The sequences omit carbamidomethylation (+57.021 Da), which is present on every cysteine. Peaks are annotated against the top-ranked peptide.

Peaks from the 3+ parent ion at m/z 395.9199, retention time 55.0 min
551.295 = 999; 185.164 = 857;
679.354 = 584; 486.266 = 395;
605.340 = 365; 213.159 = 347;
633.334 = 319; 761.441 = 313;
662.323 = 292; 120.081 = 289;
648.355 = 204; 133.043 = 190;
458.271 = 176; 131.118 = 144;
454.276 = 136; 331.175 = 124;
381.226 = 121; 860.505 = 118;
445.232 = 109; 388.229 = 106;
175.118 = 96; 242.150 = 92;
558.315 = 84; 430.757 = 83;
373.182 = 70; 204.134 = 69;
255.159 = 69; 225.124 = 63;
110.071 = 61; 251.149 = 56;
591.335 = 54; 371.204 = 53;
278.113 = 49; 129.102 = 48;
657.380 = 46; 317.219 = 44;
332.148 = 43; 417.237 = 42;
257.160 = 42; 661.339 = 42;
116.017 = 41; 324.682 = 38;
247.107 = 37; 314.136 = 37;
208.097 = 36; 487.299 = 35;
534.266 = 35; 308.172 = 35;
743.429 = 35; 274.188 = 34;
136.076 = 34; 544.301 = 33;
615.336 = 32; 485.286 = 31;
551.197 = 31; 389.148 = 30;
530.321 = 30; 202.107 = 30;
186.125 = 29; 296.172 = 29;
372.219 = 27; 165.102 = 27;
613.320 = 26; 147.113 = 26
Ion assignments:
147.113	y1 +K
204.134	y2 +G
317.219	y3 +L
454.276	y4 +H
591.335	y5 +H
296.172	y5++
648.355	y6 +G
324.682	y6++
761.441	y7 +L
381.226	y7++
860.505	y8 +V
430.757	y8++
487.299	y9++ +I
213.159	b2 +IV
129.102	y1-H2O
186.125	y2-H2O
185.164	a2
308.172	internal-LGH
332.148	internal-GHH
445.232	internal-LGHH
110.071	imm(H)
Best hit: IVIVLGHHLGK, firm, 99%
PTMs: none; Chemical formula: C56H96N16O12; Precursor error: -1.3 ppm; Backbone bonds with an ion: 9 of 10; Neutral mass: 1184.738 Da

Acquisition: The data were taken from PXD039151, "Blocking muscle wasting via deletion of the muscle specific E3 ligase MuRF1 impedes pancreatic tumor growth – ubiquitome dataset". In terms of species, the sample is from Mus musculus. Sample conditions: material: tibialis anterior muscle (pooled); extract: diGly (K-ε-GG) ubiquitin remnant peptide enrichment. Protease: trypsin. Data were collected with HCD fragmentation on Orbitrap Fusion Lumos.